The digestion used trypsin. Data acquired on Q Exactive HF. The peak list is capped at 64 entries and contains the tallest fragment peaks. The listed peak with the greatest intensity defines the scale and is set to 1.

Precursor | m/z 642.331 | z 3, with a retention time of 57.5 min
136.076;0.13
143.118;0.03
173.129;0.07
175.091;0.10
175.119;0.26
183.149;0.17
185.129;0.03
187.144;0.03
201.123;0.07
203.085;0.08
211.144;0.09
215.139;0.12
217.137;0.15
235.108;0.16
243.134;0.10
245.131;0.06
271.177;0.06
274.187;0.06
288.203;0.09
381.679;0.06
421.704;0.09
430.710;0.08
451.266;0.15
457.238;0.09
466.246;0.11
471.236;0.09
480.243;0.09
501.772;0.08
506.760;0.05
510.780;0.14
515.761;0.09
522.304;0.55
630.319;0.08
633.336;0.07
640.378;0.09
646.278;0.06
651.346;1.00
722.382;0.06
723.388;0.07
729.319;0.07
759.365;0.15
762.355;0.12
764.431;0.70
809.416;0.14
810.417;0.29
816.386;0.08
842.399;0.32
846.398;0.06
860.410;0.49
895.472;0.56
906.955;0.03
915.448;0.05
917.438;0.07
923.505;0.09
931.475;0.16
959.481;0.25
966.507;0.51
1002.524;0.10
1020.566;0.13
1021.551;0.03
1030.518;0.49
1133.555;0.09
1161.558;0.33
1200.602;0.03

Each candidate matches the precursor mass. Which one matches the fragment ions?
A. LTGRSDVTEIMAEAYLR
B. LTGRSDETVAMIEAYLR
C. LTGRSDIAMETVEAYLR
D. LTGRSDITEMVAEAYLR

The answer is B, LTGRSDETVAMIEAYLR. Matched b and y ions: 11 for A, 18 for B, 7 for C and 8 for D.

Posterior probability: 99%
Peaks accounted for: 136.076 imm. Y; 173.129 internal-TV-28; 175.091 internal-AM-28; 175.119 y1; 187.144 a2; 201.123 internal-TV; 203.085 internal-AM; 215.139 b2; 217.137 internal-MI-28; 235.108 internal-AY; 243.134 internal-IE; 245.131 internal-MI; 271.177 y2-17; 288.203 y2; 421.704 b8-18^2; 430.710 b8^2; 451.266 y3; 471.236 b9-18^2; 480.243 b9^2; 506.760 b10-18^2; 515.761 b10^2; 522.304 y4; 630.319 b6; 633.336 y5-18; 651.346 y5; 759.365 b7; 764.431 y6; 842.399 b8-18; 860.410 b8; 895.472 y7; 959.481 b9; 966.507 y8; 1002.524 a10; 1030.518 b10; 1161.558 b11